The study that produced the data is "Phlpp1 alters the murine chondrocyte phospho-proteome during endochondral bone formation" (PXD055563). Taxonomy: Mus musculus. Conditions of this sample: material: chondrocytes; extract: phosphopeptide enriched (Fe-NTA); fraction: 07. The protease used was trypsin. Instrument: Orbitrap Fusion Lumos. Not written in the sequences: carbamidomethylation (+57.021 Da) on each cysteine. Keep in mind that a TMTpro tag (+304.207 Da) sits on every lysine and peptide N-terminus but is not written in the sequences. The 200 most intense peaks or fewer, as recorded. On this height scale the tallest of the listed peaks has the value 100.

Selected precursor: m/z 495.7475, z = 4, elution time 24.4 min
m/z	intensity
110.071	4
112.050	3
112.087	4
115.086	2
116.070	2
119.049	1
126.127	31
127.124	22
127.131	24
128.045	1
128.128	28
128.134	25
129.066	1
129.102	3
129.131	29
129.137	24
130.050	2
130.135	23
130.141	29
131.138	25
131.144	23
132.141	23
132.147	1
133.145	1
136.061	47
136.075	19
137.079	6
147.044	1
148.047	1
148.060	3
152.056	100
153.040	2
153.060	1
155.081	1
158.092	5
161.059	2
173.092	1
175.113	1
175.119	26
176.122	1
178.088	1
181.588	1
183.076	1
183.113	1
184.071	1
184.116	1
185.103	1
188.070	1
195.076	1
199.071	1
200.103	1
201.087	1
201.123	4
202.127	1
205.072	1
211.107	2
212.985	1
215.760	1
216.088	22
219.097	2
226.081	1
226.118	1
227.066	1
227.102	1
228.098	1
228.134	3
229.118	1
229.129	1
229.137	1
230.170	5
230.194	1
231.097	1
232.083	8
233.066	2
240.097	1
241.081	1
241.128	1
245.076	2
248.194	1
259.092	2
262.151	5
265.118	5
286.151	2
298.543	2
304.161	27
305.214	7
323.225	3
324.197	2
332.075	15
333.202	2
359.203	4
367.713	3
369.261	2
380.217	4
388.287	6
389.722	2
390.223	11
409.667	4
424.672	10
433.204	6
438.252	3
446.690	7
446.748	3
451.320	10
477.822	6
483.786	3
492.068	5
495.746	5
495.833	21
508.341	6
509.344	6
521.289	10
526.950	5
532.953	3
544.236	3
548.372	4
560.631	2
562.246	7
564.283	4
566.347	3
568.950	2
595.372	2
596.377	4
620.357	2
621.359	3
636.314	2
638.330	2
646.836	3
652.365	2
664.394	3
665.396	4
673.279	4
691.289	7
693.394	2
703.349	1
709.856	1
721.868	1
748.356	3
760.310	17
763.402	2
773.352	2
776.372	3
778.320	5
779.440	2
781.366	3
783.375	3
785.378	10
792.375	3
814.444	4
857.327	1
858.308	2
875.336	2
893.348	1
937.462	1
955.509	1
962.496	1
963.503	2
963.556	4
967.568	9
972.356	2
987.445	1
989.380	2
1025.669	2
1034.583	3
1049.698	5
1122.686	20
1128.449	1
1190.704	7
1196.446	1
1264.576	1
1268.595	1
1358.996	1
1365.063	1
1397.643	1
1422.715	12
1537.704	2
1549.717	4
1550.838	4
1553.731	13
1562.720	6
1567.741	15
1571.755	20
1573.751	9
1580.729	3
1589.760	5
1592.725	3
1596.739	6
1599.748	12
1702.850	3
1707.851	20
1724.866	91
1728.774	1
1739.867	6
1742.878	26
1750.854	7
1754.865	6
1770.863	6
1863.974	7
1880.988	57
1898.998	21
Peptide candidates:
  KRNDS[+79.9663]EEEER | secure, 99%
Calculated monoisotopic mass: 1978.9606 Da | Error: +0.1 ppm | Source protein: PAX3- and PAX7-binding protein 1 (Paxbp1, P58501) | Protein positions: 12-21 | Taxon: Mus musculus
Annotation: 112.09 is immonium R-NH3; 126.13 is tag reporter; 127.12 is tag reporter; 127.13 is tag reporter; 128.13 is tag reporter; 128.13 is tag reporter; 129.13 is tag reporter; 129.14 is tag reporter; 130.14 is tag reporter; 130.14 is tag reporter; 131.14 is tag reporter; 131.14 is tag reporter; 132.14 is tag reporter; 132.15 is tag reporter; 133.15 is tag reporter; 158.09 is y1-NH3+; 175.12 is y1+; 176.12 is y1+ iso1; 286.15 is y2-H2O+; 298.54 is b2+++; 304.16 is y2+; 305.21 is intact tag; 369.26 is b1++; 433.20 is y3+; 495.75 is parent++++; 544.24 is y4-H2O+; 562.25 is y4+; 673.28 is y5-H2O+; 691.29 is y5+; 760.31 is y6-H3PO4+; 875.34 is y7-H3PO4+; 989.38 is y8-H3PO4+; 1122.69 is b4+